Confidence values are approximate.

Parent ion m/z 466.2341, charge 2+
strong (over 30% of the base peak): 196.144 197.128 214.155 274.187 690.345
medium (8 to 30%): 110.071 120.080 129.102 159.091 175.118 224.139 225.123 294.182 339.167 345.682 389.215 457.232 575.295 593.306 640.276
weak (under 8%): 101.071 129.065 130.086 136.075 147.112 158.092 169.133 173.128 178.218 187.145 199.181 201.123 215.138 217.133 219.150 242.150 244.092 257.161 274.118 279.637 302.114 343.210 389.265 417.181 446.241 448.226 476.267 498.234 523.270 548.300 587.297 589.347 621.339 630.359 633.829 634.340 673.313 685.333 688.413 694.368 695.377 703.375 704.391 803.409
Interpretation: QLDWDVR, 0.99
Molecular formula: C41H62N12O13
Monoisotopic mass: 930.4559 Da
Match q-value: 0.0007
Protein: Ceramide synthase 6 (CERS6, Q6ZMG9)
Precursor neutral mass: 930.454 Da
Identified fragments: {"y(2)": 274.187, "a(2)": 214.155, "y(3)": 389.215, "y(1)": 175.118, "b(5)-H2O": 640.276, "p-H2O++": 457.232, "Imm-W": 159.091, "y(4)": 575.295, "b(3)-H2O": 339.167, "b(2)-H2O": 224.139, "b(2)-NH3": 225.123, "internal DW-CO": 274.118, "b(2)": 242.150, "y(6)": 803.409, "internal DW": 302.114, "y(4)-NH3++": 279.637, "y(2)-NH3": 257.161, "a(1)": 101.071, "y(1)-NH3": 158.092}

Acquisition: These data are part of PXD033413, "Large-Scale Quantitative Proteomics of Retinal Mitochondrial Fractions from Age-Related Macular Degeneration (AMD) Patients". Sample origin: Homo sapiens. The sample: material: retinal pigment epithelium, organelle-enriched fraction; clinical group: early AMD (Minnesota Grading System stage 2). Digestion of the proteins employed trypsin. Spectra from Orbitrap Fusion Lumos.